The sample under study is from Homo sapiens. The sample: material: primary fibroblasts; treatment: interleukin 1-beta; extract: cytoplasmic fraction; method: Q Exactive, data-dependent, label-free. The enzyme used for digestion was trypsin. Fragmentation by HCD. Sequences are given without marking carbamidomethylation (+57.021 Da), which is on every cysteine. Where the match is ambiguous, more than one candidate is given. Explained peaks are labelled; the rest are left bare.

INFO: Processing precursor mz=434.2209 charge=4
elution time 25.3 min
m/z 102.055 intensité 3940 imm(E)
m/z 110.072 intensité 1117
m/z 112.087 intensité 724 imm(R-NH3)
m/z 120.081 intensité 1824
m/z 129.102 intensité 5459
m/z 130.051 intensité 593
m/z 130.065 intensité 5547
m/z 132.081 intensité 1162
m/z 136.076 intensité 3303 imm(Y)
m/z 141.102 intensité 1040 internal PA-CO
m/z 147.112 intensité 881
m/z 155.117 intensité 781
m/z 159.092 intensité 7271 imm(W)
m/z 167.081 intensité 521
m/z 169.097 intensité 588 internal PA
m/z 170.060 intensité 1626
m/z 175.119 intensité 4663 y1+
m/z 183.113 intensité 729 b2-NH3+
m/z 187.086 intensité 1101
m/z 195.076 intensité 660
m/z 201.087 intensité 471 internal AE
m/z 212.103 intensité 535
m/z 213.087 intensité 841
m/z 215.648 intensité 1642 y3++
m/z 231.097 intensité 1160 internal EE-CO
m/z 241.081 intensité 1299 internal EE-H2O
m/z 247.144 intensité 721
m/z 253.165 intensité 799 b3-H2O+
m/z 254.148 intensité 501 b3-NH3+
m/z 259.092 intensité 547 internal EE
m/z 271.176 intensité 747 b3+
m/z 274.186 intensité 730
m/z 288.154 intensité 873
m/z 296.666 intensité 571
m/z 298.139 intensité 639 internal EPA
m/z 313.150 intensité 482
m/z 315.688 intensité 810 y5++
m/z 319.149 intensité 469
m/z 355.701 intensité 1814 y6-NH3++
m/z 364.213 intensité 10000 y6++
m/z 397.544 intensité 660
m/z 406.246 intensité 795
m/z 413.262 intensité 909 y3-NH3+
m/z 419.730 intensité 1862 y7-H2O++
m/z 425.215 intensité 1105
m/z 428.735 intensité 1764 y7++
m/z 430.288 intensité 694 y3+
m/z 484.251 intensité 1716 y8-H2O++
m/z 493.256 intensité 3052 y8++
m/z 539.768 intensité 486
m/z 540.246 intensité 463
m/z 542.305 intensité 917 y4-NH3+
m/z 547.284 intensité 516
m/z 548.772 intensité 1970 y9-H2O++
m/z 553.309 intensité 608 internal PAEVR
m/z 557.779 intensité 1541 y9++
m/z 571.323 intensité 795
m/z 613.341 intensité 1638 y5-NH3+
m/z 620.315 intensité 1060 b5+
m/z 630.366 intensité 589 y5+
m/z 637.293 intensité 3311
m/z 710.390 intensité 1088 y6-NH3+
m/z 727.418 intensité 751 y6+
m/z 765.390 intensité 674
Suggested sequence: KAAYWEEEPAEVRR, probability 99%
Modified residues: none
Theoretical neutral mass: 1732.8533 Da
Share of listed intensity explained: 64%
Backbone bonds with an ion: 8 of 13
From protein: SEC23-interacting protein (SEC23IP, Q9Y6Y8)
Measured neutral mass: 1732.854 Da
Order not fixed by the main ion series: K1-A3, Y4-W5, A10-E11, V12-R13